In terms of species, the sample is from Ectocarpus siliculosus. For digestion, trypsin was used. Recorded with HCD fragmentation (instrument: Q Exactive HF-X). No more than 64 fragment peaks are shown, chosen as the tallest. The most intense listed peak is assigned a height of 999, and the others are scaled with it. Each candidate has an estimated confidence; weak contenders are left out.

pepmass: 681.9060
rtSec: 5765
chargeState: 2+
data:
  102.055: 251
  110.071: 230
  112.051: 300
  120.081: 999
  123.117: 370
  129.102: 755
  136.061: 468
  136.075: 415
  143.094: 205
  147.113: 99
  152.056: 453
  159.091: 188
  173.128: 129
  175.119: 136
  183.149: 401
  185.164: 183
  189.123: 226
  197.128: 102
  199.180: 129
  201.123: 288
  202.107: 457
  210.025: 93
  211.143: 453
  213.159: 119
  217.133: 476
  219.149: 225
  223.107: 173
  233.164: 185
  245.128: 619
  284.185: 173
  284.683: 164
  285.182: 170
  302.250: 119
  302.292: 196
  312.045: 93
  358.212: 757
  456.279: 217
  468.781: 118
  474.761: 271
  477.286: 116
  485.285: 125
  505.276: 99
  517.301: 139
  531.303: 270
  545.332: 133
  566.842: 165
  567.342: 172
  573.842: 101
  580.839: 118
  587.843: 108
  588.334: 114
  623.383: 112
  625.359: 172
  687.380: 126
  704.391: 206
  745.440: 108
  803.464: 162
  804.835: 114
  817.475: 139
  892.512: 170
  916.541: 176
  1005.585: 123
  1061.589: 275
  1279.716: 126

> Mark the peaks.
189.123: y2 +VA, 545.332: y5 +KDL, 745.440: y7 +TV, 892.512: y8 +F, 1005.585: y9 +L, 625.359: y11^2 +PF, 211.143: b2 +IP, 358.212: b3 +F, 1061.589: b9, 531.303: b9^2, 587.843: b10^2 +L, 183.149: a2, 456.279: VKDL internal, 505.276: PFLF internal, 120.081: imm. F

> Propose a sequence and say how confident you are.
1. IPFLFTVKDLVA | very high, 99%

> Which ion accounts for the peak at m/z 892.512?
The peak at m/z 892.512 belongs to y8, i.e. the last 8 residues (FTVKDLVA), charge 1+.

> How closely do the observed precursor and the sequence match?
The m/z calculates to 681.9052, so the error is +1.2 ppm.

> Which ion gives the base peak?
At m/z 120.081: imm. F, corresponding to the immonium ion of phenylalanine.